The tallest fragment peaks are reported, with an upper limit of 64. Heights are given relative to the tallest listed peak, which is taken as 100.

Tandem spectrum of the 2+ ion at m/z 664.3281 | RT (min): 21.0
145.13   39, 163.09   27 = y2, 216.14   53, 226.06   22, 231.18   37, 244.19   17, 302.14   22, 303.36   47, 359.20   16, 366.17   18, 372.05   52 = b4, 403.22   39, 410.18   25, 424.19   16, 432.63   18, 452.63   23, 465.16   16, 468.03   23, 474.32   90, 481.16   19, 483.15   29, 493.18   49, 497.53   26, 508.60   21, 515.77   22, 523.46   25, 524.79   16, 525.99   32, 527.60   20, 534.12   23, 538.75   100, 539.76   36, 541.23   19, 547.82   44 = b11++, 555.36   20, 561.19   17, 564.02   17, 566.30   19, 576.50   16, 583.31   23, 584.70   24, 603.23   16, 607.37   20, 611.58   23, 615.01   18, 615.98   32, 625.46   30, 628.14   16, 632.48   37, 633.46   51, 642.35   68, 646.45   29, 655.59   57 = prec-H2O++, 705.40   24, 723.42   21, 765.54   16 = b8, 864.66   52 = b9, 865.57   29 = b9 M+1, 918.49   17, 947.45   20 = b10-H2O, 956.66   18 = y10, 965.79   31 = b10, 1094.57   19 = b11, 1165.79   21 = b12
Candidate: AANDPKPAVTEAGS (prob. 99%)
Mods: none
Elemental formula: C55H90N16O22
Precursor mass error: +0.1 ppm
Share of listed intensity explained: 21%
Bond coverage: 6 of 13
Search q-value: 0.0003
Measured neutral mass: 1326.642 Da
Residues the ladder does not order: A1-D4, P5-A8, G13-S14

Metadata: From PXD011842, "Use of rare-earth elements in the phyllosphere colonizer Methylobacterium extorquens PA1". The sample comes from Methylorubrum extorquens PA1. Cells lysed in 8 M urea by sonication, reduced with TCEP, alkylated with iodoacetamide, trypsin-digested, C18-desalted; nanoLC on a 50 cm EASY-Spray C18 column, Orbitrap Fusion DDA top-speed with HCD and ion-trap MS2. Recorded for this sample: strain: PA1; material: bacterial cells. enzyme=trypsin. The measurements used Orbitrap Fusion as the mass spectrometer and HCD for fragmentation. Fragments were measured at unit resolution, so match them within 0.5 m/z.